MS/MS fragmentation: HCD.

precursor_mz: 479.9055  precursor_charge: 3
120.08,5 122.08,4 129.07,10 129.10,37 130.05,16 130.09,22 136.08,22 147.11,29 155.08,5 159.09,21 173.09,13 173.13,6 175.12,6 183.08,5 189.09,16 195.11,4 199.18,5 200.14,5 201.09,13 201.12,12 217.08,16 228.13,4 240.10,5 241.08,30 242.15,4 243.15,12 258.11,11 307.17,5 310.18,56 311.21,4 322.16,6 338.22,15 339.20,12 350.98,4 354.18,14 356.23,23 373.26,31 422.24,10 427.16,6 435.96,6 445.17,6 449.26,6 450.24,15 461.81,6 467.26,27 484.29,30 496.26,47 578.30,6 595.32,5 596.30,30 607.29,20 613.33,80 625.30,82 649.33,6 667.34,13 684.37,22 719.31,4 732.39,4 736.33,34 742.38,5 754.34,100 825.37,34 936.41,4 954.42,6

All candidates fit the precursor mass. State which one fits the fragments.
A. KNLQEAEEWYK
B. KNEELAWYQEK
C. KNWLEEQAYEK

A

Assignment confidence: near certain
Matched peaks: 129.10 y1-H2O | 130.09 y1-NH3 | 136.08 imm(Y) | 147.11 y1 | 159.09 imm(W) | 173.09 int EA-CO | 183.08 int EA-H2O | 200.14 int NL-CO | 201.09 int EA | 228.13 int NL | 240.10 int QE-H2O | 242.15 int LQ | 243.15 b2 | 258.11 int QE | 307.17 b5^2+ | 310.18 y2 | 338.22 b3-H2O | 339.20 b3-NH3 | 356.23 b3 | 427.16 int EEW-H2O | 445.17 int EEW | 467.26 b4-NH3 | 484.29 b4 | 496.26 y3 | 595.32 b5-H2O | 596.30 b5-NH3 | 607.29 y4-H2O | 613.33 b5 | 625.30 y4 | 667.34 b6-NH3 | 684.37 b6 | 736.33 y5-H2O | 754.34 y5 | 825.37 y6 | 936.41 y7-H2O | 954.42 y7